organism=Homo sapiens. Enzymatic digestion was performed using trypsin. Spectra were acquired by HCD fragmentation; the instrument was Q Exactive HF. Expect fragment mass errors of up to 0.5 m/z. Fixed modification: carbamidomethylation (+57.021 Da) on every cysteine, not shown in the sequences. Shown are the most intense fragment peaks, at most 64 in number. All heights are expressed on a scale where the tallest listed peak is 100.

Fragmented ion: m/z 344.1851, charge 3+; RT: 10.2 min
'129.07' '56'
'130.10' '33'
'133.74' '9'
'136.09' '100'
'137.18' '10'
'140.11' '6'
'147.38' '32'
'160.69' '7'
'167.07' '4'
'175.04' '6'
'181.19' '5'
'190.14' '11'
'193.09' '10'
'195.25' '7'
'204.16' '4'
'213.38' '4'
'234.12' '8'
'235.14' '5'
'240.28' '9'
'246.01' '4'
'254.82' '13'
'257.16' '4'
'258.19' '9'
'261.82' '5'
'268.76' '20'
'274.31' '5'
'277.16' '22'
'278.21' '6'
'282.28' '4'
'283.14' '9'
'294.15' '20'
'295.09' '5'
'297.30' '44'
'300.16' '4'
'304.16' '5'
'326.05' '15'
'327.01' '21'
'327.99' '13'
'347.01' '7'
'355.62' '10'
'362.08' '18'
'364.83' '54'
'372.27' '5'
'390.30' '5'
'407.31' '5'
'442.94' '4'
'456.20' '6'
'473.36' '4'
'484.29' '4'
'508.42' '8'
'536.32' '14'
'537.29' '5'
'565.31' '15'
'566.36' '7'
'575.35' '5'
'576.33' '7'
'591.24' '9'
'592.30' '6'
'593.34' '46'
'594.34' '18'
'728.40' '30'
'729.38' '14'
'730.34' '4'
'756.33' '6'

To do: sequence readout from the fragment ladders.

With a charge of 3+, the precursor at m/z 344.1851 amounts to 1029.533 Da as a neutral molecule.

b series, reading in from the N-terminus, initial value a proton (1.007):
b2 294.15: +293.14 = a gap that fits H + R (order open)
b3 407.31: +113.16 = L/I
b4 536.32: +129.01 = E
b5 593.34: +57.02 = G
b6 756.33: +162.99 = Y
Delta (MH+ - H2O - last b): 256.20 = maybe K/Q + K/Q

Partial sequence: <gap 293.14>LEGY<gap 256.20>. L = Leu or Ile.

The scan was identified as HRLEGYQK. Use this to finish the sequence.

293.14 = HR (calculated 293.160)
256.20 = QK (calculated 256.154)
The whole peptide comes to 1029.536 Da, against 1029.533 measured.

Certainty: confident
Peak identities:
- y1, 147.38
- b2, 294.15
- b3, 407.31
- b4, 536.32
- b4++, 268.76
- b5, 593.34
- b5++, 297.30
- b6, 756.33
- b7++, 442.94
- y1-H2O, 129.07
- y2-H2O, 257.16
- y2-NH3, 258.19
- b2-NH3, 277.16
- Y immonium, 136.09
- b4 M+1, 537.29
- b5 M+1, 594.34